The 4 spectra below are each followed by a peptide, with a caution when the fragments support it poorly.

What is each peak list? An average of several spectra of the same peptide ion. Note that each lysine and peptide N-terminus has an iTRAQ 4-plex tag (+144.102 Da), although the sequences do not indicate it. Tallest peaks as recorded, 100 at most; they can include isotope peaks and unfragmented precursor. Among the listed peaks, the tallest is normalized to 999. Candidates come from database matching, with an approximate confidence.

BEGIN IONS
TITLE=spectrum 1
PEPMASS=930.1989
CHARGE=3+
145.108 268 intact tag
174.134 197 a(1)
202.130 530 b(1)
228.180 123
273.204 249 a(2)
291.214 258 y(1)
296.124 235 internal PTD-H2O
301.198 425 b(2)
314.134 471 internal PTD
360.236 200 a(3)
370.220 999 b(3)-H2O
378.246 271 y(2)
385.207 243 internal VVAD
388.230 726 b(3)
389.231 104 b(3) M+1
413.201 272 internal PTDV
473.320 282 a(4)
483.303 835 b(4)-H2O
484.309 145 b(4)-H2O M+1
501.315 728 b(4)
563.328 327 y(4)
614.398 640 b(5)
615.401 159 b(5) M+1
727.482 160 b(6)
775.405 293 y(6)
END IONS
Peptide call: GVSLLLPTDVVVADKFAPDANSK
Certainty: strong, 90%
Next best: none found

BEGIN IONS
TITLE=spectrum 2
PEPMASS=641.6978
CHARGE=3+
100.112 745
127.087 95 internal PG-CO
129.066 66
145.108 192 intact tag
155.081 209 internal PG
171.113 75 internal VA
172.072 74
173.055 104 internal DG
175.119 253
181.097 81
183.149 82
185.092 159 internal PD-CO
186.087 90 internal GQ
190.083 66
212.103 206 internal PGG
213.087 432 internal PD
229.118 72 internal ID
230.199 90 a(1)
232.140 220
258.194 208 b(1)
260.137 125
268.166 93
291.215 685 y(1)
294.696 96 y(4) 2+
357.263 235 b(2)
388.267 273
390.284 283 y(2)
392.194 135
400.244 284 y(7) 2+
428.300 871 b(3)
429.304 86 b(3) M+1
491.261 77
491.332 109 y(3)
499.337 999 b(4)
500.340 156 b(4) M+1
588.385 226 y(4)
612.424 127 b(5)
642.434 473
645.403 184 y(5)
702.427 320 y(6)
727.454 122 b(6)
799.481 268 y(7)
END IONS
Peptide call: LVAAIDGQPDPGGPTVK
Certainty: very strong, 99%
Next best: none found

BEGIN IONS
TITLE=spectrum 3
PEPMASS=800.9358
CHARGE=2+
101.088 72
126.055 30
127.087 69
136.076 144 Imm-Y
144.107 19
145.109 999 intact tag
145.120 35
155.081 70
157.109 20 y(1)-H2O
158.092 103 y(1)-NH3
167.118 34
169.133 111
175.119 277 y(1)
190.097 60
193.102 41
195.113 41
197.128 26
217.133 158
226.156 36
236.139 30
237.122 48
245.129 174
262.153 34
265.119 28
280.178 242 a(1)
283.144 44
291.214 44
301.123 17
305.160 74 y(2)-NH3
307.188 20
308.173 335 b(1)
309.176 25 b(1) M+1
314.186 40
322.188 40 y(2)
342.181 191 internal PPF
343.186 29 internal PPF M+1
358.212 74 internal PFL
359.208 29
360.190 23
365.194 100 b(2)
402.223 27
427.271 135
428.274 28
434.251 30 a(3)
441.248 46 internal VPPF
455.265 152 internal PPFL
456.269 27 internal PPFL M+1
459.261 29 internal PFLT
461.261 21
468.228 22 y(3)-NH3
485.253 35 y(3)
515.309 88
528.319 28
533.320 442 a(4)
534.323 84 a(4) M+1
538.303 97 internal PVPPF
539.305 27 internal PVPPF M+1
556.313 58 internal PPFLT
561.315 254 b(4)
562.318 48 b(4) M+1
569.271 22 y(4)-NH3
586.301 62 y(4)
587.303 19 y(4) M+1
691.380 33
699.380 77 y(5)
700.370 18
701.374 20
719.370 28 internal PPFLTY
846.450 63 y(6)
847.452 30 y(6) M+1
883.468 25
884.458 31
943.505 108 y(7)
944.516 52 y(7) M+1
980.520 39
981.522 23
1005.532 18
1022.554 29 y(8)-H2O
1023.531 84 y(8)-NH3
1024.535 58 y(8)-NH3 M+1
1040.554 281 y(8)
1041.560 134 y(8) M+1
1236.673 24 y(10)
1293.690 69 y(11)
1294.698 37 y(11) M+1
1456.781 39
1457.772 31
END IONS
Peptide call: YGPVPPFLTYFR
Certainty: very strong, 99%
Next best: none found

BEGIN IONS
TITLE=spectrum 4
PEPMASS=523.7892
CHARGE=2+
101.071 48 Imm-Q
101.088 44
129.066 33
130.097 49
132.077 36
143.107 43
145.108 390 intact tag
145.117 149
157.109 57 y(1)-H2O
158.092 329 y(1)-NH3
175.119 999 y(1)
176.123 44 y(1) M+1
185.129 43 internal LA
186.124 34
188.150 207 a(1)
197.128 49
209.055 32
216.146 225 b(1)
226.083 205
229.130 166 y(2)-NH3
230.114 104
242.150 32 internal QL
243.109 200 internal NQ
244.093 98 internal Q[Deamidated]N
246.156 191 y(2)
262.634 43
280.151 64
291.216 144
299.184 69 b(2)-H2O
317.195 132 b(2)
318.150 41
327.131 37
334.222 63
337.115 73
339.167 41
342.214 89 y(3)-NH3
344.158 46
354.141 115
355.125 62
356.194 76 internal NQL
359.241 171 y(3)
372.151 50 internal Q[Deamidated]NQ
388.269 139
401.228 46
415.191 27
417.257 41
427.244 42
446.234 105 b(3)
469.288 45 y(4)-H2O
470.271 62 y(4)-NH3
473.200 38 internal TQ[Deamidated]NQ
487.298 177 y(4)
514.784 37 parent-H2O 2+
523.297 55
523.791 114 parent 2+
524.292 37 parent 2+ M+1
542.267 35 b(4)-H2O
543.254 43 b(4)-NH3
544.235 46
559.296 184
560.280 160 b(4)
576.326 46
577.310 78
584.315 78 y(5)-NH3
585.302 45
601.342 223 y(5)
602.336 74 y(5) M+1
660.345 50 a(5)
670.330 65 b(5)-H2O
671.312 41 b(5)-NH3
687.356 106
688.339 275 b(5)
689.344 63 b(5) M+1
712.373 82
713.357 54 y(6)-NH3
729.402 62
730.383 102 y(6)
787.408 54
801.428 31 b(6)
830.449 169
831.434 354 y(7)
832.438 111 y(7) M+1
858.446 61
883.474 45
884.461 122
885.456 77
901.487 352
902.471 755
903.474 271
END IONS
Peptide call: ATQ[Deamidated]NQLAR
Certainty: moderate, 65%
Next best: ATQN[Deamidated]QLAR (very weak, 35%)
The site of the modification is ambiguous.

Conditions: Sampled organism(s): Arabidopsis thaliana. Fragmentation = HCD.